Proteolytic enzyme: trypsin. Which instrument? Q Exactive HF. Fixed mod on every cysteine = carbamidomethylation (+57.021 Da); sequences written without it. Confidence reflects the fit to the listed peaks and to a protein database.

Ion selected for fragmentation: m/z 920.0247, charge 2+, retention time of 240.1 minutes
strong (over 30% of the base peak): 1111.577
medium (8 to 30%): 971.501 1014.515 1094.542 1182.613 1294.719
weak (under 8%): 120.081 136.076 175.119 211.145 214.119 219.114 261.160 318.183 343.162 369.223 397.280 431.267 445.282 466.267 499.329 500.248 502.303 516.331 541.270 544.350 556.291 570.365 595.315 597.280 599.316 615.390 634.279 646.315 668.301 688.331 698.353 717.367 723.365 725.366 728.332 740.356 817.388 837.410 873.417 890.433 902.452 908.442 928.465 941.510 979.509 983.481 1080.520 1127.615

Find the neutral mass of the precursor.
1838.035 Da, which is the difference m/z − 1.00728 multiplied by 2.

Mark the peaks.
y6 at 646.315, y10 at 1014.515, y11 at 1111.577, y11(2+) at 556.291, y12 at 1182.613, b2 at 219.114, b3 at 318.183, b4 at 431.267, b5 at 544.350, y5-NH3 at 500.248, y11-NH3 at 1094.542, int. AVLL at 397.280, int. PPSLA at 466.267, immonium F at 120.081

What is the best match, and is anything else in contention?
FAVLLLAPPSLAEQNAGK [99%]

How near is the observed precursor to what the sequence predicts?
Theoretical m/z = 920.0224, thus error = +2.5 ppm.

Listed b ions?
b2, b3, b4 and b5.

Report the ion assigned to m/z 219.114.
The peak at m/z 219.114 is the ion b2, which here means the first 2 residues (FA), charge 1+.

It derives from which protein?
Uncharacterized protein (BN1205_070890, B9PQJ8, Toxoplasma gondii), residues 508 to 525.